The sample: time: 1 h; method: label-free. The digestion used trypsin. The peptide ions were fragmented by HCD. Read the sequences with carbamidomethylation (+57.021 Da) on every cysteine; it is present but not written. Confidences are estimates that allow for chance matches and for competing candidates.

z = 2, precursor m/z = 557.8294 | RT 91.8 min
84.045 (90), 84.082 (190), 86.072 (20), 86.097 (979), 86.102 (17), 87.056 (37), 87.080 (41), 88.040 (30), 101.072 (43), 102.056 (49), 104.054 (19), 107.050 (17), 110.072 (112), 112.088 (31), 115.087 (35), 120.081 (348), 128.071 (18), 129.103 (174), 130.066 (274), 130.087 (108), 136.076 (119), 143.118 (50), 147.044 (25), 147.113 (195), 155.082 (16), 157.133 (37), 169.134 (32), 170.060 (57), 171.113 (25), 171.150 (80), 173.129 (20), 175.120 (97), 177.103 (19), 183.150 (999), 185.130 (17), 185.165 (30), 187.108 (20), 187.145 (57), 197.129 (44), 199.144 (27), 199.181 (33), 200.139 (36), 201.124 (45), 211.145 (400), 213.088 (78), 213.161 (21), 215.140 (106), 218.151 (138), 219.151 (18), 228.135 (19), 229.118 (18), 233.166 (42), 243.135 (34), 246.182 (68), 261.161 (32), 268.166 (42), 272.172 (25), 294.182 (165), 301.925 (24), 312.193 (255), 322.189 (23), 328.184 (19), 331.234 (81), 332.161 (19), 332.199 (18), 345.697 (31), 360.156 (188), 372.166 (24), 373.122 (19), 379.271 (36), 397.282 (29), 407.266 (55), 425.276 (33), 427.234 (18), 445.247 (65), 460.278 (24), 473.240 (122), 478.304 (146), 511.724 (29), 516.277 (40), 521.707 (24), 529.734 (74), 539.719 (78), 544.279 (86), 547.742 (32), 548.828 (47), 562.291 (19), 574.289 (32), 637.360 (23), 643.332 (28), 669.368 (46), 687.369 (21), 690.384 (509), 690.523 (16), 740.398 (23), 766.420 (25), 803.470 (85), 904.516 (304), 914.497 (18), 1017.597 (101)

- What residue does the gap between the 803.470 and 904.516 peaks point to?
  The gap equals 101.046 and corresponds to threonine (T), which has a residue mass of 101.048.

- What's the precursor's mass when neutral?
  The neutral mass is 1113.644 Da, from (m/z − 1.00728) × 2.

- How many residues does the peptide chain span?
  A total of 10 residues.

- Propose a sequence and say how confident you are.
  PLTLPDFLAK [99%]

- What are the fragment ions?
  147.113	y1+
218.151	y2+
331.234	y3+
478.304	y4+
690.384	y6+
345.697	y6++
803.470	y7+
904.516	y8+
1017.597	y9+
211.145	b2+
312.193	b3+
425.276	b4+
637.360	b6+
129.103	y1-H2O+
130.087	y1-NH3+
200.139	y2-H2O+
201.124	y2-NH3+
294.182	b3-H2O+
407.266	b4-H2O+
766.420	b7-H2O+
183.150	a2+
397.282	a4+
548.828	p-H2O++
157.133	int(LA-CO)
185.130	int(LA)
187.145	int(LT-CO)
197.129	int(LT-H2O)
213.088	int(PD)
215.140	int(LT)
233.166	int(FL-CO)
261.161	int(FL)
332.199	int(FLA)
360.156	int(PDF)
473.240	int(LPDF)
544.279	int(PDFLA)
84.082	imm. K-NH3
86.097	imm. L/I
88.040	imm. D
120.081	imm. F
219.151	y2+ M+1